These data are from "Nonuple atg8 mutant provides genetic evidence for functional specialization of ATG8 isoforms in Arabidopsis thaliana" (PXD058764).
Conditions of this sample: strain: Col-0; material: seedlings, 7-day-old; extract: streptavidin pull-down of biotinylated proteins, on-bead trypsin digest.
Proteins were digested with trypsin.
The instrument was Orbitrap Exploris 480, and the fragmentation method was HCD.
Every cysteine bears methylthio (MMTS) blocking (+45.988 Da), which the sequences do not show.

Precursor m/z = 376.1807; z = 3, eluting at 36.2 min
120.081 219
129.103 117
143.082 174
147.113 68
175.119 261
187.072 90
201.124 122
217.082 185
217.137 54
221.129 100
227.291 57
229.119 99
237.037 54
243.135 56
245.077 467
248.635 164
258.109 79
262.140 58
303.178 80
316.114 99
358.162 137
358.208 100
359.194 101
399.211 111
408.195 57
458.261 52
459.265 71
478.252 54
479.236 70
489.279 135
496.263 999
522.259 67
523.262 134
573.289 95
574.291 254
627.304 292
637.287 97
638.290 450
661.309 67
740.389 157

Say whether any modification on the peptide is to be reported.
Negative.

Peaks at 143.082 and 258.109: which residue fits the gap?
gap=115.027; residue=aspartate (D); residue mass=115.027

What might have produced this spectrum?
AADELMPSHR
Confidence in the match: 99%

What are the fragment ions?
mz,ion
175.12,y1+ +R
399.21,y3+ +SH
496.26,y4+ +P
248.64,y4++
627.30,y5+ +M
740.39,y6+ +L
143.08,b2+ +AA
258.11,b3+ +D
478.25,y4-H2O+
479.24,y4-NH3+
316.11,int. ADE
358.16,int. DEL

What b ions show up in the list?
b2 and b3.

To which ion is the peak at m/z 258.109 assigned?
The peak at m/z 258.109 comes from b3+, that is, the first 3 residues (AAD), charge 1+.